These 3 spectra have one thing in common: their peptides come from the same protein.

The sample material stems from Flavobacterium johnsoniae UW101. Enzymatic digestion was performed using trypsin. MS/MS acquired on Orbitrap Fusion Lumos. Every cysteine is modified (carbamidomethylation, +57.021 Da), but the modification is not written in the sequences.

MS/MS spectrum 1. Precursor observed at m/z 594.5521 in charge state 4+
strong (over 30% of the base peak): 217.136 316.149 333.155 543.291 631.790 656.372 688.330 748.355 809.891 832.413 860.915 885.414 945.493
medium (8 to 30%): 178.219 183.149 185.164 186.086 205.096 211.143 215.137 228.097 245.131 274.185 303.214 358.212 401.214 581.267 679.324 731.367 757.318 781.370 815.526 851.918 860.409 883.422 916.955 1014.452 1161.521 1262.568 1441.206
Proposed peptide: FGQPLITGSVLTFEHSENDRK, probability 0.99
Peak identities:
688.330  y11(2+)
748.355  y6
631.790  y10(2+)
885.414  y7
809.891  y14(2+)
543.291  b5
860.915  y15(2+) isotope
333.155  b3
656.372  b6
1262.568  y10
211.143  internal PL
303.214  y2
1014.452  y8
1161.521  y9
205.096  b2
581.267  y9(2+)
183.149  internal PL-CO
916.955  y16(2+)
860.409  y15(2+)
679.324  y11-H2O(2+)
401.214  y3-NH3
215.137  internal IT
186.086  internal GQ

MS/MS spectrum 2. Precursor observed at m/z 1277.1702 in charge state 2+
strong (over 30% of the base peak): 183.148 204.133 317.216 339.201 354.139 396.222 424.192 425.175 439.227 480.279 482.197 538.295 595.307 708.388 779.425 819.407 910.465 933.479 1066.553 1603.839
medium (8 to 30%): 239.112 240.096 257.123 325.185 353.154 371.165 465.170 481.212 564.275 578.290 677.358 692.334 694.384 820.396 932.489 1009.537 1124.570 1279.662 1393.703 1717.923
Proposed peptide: QQNAGPLQLPLNNVGVMALDYLGK, probability 0.99
Peak identities:
1603.839  y15
339.201  internal PLQ
354.139  b3-NH3
1066.553  y10
482.197  b5-NH3
425.175  b4-NH3
910.465  y8
779.425  y7
538.295  internal PLNNV
595.307  y5
480.279  y4
933.479  b9-NH3
204.133  y2
708.388  y6
317.216  y3
396.222  internal GPLQ
439.227  internal PLNN
819.407  b8-H2O
424.192  b4-H2O
932.489  b9-H2O
692.334  b7-NH3
820.396  b8-NH3
240.096  b2-NH3
1009.537  y9
481.212  b5-H2O
353.154  b3-H2O
371.165  b3
325.185  internal PLN
1279.662  y12
257.123  b2
1393.703  y13
239.112  b2-H2O

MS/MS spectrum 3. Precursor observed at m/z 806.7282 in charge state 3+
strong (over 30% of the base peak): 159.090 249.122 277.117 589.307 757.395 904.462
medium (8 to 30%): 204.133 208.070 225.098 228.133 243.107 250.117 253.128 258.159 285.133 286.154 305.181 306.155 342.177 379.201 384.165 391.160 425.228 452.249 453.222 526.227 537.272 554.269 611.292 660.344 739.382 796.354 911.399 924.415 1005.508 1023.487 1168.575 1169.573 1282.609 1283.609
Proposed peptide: FENYKNQVLNYTFPAHFTGK, probability 0.99
Peak identities:
757.395  y7
249.122  a2
277.117  b2
589.307  y5
904.462  y8
452.249  y4
391.160  b3
924.415  b7
1005.508  y9
306.155  internal PAH
285.133  internal HF
228.133  internal QV
554.269  internal PAHFT
453.222  internal FPAH
739.382  y7-H2O
305.181  y3
1023.487  b8
1169.573  y10 isotope
379.201  y7(2+)
1283.609  y11 isotope
204.133  y2
286.154  y5-H2O(2+)
796.354  b6
1282.609  y11
526.227  internal NYTF
243.107  internal NQ
1168.575  y10
611.292  internal PAHFTG
342.177  internal NQV
660.344  y6

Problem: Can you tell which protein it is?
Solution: Phosphoribosylformylglycinamidine synthase (purL, A5FAQ1).

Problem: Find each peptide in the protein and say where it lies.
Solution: FGQPLITGSVLTFEHSENDRK (333-353), QQNAGPLQLPLNNVGVMALDYLGK (613-636), FENYKNQVLNYTFPAHFTGK (941-960).

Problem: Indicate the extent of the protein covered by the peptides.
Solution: 65 of 1217 residues, which is 5%.